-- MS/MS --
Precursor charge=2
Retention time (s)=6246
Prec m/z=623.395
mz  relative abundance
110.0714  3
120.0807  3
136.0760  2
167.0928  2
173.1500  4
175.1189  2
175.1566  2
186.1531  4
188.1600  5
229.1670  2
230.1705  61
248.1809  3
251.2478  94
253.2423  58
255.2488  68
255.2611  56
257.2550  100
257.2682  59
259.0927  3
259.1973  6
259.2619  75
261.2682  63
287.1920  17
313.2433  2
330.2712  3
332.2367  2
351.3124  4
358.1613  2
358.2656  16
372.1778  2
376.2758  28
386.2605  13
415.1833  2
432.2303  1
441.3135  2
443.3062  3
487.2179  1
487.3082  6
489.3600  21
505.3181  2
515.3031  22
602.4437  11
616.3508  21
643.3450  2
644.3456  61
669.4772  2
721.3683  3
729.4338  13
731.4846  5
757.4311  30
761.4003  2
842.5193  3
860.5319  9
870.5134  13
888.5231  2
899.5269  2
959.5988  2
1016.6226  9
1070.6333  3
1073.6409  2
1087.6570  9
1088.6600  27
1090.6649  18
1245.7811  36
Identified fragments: y_1 376.2758 | y_2 489.3600 | y_3 602.4437 | y_4 731.4846 | y_6 959.5988 | b_1 287.1920 | b_3 515.3031 | b_4 644.3456 | b_5 757.4311 | b_6 870.5134 | y_1-H2O 358.2656 | a_1 259.1973 | a_3 487.3082 | a_4 616.3508 | a_5 729.4338 | a_6 842.5193 | precursor 1245.7811 | int(DIE) 358.1613 | tag ion 230.1705
Call: (tmt)-GDIEILK(tmt) 45%; or (tmt)-GDLELLK(tmt) 45%
Measured neutral mass: 1244.775 Da

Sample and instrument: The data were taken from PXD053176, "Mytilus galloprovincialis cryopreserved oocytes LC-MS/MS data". The origin of the sample is Mytilus galloprovincialis. Proteolytic enzyme: trypsin. MS/MS acquired on LTQ Orbitrap Elite.